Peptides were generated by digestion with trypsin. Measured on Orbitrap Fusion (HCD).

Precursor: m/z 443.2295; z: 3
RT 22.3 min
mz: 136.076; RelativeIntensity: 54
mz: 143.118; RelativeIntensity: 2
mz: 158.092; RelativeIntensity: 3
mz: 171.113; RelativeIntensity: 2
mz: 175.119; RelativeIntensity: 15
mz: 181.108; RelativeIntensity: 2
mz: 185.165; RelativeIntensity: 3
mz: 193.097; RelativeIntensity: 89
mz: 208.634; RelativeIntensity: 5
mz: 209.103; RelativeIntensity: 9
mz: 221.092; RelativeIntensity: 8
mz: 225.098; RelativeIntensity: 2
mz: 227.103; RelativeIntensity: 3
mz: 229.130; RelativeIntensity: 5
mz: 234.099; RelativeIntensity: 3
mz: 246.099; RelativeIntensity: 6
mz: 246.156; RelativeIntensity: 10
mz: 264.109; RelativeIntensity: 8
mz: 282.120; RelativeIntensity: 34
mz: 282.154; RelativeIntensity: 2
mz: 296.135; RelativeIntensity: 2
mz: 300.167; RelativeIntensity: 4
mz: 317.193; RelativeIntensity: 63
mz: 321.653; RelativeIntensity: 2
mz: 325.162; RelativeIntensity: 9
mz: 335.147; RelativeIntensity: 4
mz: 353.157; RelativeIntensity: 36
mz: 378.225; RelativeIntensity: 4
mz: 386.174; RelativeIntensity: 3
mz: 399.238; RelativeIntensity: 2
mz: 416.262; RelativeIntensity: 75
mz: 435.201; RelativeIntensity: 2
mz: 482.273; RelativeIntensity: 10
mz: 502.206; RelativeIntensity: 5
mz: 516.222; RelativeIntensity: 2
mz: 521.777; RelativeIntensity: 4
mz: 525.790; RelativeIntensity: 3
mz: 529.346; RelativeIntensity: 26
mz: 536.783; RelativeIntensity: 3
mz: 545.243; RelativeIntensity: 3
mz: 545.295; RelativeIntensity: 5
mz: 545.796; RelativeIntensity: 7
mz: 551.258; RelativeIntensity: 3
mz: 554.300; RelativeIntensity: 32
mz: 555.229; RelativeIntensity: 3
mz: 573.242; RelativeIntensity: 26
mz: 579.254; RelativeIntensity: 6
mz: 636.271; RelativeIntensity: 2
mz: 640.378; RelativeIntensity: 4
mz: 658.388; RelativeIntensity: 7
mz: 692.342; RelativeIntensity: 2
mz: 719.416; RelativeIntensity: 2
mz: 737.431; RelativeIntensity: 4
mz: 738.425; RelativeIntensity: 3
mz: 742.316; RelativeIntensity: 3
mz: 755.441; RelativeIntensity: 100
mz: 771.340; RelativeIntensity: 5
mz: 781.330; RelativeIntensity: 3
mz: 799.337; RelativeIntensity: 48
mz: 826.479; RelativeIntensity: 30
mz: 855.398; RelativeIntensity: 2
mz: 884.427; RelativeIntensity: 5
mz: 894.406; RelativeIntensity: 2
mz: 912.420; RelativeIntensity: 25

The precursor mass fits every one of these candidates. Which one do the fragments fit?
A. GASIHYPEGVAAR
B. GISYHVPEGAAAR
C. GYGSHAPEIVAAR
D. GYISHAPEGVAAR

Answer C: GYGSHAPEIVAAR. Number of matched b and y ions: 7 for A, 4 for B, 18 for C and 9 for D.

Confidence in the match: 0.99
Fragment matches: 755.441 [y7] | 193.097 [a2] | 416.262 [y4] | 317.193 [y3] | 136.076 [immonium Y] | 799.337 [b8] | 353.157 [GSHA internal] | 282.120 [GSH internal] | 554.300 [y11++] | 826.479 [y8] | 573.242 [b6] | 529.346 [y5] | 912.420 [b9] | 175.119 [y1] | 246.156 [y2] | 482.273 [y9++] | 209.103 [HA internal] | 264.109 [GSH-H2O internal] | 221.092 [b2] | 658.388 [y6] | 208.634 [y4++] | 884.427 [a9] | 229.130 [y2-NH3] | 545.295 [y11-H2O++] | 771.340 [a8] | 502.206 [b5] | 300.167 [y3-NH3] | 378.225 [y7++] | 737.431 [y7-H2O] | 640.378 [y6-H2O] | 525.790 [y10++] | 545.243 [a6] | 227.103 [PE internal] | 158.092 [y1-NH3] | 555.229 [b6-H2O] | 781.330 [b8-H2O] | 225.098 [SH internal] | 894.406 [b9-H2O] | 181.108 [HA-CO internal] | 296.135 [SHA internal] | 435.201 [HAPE internal] | 171.113 [VA internal] | 143.118 [VA-CO internal] | 399.238 [y4-NH3]